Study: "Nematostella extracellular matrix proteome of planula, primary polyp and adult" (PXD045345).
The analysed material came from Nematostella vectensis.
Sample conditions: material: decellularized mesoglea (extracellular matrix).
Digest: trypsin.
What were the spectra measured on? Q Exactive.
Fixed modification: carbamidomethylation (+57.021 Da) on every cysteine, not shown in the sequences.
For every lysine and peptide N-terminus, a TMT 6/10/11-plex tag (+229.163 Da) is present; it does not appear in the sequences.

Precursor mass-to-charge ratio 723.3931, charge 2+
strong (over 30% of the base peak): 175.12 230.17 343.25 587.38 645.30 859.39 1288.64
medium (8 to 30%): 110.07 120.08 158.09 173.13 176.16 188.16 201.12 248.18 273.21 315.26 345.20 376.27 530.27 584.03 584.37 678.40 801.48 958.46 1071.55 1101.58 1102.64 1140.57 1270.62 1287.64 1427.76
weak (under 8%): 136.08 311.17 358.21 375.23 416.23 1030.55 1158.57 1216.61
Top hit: DANDVDVLSIR (prob. 0.99)
Theoretical neutral mass: 1444.7725 Da; Share of listed intensity explained: 63%; Bond coverage: 9 of 10; Precursor neutral mass: 1444.772 Da; Residues whose order the peaks leave open: V5-D6
Ion assignments:
| m/z | ion |
|---|---|
| 158.09 | y1-NH3 |
| 173.13 | int(LS-CO) |
| 175.12 | y1 |
| 201.12 | int(LS) |
| 230.17 | cleaved tag |
| 345.20 | b1 |
| 358.21 | y3-NH3 |
| 375.23 | y3 |
| 416.23 | b2 |
| 530.27 | b3 |
| 587.38 | y5 |
| 645.30 | b4 |
| 801.48 | y7 |
| 859.39 | b6 |
| 958.46 | b7 |
| 1030.55 | y9 |
| 1071.55 | b8 |
| 1101.58 | y10 |
| 1140.57 | b9-H2O |
| 1158.57 | b9 |